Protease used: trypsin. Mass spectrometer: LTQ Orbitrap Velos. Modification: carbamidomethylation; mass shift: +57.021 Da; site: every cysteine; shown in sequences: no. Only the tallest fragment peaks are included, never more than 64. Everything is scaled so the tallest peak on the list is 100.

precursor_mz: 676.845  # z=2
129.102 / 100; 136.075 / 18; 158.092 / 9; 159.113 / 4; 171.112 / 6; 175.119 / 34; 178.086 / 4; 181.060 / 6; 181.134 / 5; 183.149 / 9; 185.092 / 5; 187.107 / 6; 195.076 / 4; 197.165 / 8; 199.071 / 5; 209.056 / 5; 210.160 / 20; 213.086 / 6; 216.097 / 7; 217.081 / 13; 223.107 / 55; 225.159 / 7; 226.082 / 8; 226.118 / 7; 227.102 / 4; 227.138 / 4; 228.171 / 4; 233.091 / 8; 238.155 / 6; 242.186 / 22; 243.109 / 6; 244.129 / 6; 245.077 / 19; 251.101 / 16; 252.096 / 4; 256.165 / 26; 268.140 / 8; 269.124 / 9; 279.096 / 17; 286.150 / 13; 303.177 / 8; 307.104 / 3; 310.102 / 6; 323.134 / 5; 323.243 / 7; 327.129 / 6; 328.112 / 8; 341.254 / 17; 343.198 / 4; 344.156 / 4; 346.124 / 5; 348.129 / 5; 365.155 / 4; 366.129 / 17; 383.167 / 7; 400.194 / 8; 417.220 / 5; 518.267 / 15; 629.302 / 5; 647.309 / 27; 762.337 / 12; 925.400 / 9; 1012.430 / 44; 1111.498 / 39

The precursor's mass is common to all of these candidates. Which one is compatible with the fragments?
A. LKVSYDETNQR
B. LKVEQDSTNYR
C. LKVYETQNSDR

A; LKVSYDETNQR. Matching b and y ions: 11 for A, 5 for B and 5 for C.

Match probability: 0.99
Fragment assignments: 136.075 [Y immonium], 158.092 [y1-17], 175.119 [y1], 225.159 [b2-17], 242.186 [b2], 286.150 [y2-17], 303.177 [y2], 323.243 [b3-18], 328.112 [int. DET-18], 341.254 [b3], 344.156 [int. TNQ], 346.124 [int. DET], 366.129 [int. SYD], 400.194 [y3-17], 417.220 [y3], 518.267 [y4], 629.302 [y5-18], 647.309 [y5], 762.337 [y6], 925.400 [y7], 1012.430 [y8], 1111.498 [y9]